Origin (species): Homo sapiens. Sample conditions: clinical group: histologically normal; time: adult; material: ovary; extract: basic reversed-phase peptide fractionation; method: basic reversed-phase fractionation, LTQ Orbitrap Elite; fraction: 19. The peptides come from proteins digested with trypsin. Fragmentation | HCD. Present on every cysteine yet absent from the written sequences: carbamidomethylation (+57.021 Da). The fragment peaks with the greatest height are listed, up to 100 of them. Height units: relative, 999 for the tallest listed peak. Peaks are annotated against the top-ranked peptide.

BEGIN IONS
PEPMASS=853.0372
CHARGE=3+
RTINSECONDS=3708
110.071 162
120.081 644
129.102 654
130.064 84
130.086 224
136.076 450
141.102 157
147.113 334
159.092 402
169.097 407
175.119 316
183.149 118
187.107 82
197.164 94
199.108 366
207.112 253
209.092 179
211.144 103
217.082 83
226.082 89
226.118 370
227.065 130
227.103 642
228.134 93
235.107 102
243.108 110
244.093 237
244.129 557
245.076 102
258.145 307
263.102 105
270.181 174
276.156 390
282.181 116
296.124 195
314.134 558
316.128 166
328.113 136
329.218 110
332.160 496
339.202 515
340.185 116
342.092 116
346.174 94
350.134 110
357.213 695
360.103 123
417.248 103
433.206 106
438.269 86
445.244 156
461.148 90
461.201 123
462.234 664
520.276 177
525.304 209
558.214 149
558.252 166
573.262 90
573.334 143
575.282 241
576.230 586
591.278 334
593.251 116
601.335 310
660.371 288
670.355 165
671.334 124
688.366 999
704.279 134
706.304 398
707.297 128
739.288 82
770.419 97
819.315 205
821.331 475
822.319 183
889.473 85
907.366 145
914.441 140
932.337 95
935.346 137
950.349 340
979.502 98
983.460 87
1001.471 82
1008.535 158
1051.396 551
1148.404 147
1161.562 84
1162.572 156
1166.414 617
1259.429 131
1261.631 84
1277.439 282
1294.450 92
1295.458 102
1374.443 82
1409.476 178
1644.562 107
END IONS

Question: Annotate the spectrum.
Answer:
120.081	imm(F)
129.102	y1-H2O
130.086	y1-NH3
136.076	imm(Y)
141.102	PA-CO internal
147.113	y1
159.092	imm(W)
169.097	PA internal
183.149	LP-CO internal
207.112	AY-CO internal
211.144	LP internal
217.082	ES internal
226.118	b2-H2O
227.065	ED-H2O internal
227.103	b2-NH3
235.107	AY internal
244.093	DQ internal
244.129	b2
245.076	ED internal
258.145	y2-H2O
263.102	FD internal
276.156	y2
282.181	LPA internal
296.124	PES-H2O internal
314.134	PES internal
316.128	EW internal
329.218	a3
332.160	PAY internal
339.202	b3-H2O
340.185	b3-NH3
342.092	EDD-H2O internal
350.134	SFD internal
357.213	b3
360.103	EDD internal
445.244	LPAY internal
461.148	DTED internal
461.201	AYPE internal
462.234	y3
525.304	b5
558.252	PAYPE internal
573.262	y4-H2O
576.230	PESFD internal
591.278	y4
660.371	a6
670.355	b6-H2O
671.334	b6-NH3
688.366	b6
706.304	y5
821.331	y6
822.319	y13²⁺

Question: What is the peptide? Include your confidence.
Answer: DKLPAYPESFDQDTEDDEWEK
Chance of being right: 99%
Other possibilities: none found

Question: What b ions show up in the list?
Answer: b2, b3, b5 and b6.

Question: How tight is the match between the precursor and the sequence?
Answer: Expected m/z 853.0345; deviation +3.2 ppm.